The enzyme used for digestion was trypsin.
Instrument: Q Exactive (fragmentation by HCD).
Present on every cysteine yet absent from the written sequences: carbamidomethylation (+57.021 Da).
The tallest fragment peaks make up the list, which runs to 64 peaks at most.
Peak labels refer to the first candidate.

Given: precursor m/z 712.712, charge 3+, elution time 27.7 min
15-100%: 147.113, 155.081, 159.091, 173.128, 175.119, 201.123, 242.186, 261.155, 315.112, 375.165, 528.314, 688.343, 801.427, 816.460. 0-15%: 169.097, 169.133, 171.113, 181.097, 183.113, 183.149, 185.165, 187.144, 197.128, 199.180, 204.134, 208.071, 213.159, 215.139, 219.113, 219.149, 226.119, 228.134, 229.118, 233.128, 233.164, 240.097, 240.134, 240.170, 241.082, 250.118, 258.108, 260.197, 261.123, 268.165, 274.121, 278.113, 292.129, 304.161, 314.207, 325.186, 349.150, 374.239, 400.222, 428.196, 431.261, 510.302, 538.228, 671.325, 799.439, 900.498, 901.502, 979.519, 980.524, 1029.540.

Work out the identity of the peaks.
* 147.11 = y1+
* 155.08 = int PG
* 171.11 = int GI
* 173.13 = a2+
* 183.11 = b2-H2O+
* 185.17 = int VI-CO
* 201.12 = b2+
* 204.13 = y2+
* 213.16 = int VI
* 228.13 = int GIG
* 229.12 = int EV
* 233.13 = int PY-CO
* 240.10 = int QE-H2O
* 242.19 = int LK
* 250.12 = int YN-CO
* 258.11 = int QE
* 261.12 = int PY
* 261.16 = y3+
* 268.17 = int PGI
* 274.12 = int IC
* 278.11 = int YN
* 292.13 = int YQ
* 314.21 = b3+
* 315.11 = int CPG
* 325.19 = int PGIG
* 374.24 = y4+
* 375.17 = int PYN
* 400.22 = b7-NH3++
* 428.20 = int ICPG
* 431.26 = y5+
* 528.31 = y6+
* 538.23 = int PYNY
* 688.34 = y7+
* 799.44 = b7-NH3+
* 801.43 = y8+
* 816.46 = b7+
* 900.50 = y9+
* 901.50 = y9+ iso1
* 979.52 = b8+
* 980.52 = b8+ iso1
* 1029.54 = y10+

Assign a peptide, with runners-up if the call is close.
SLLKPYNYQEVICPGIGGK 0.99

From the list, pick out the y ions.
y1, y2, y3, y4, y5, y6, y7, y8, y9 and y10.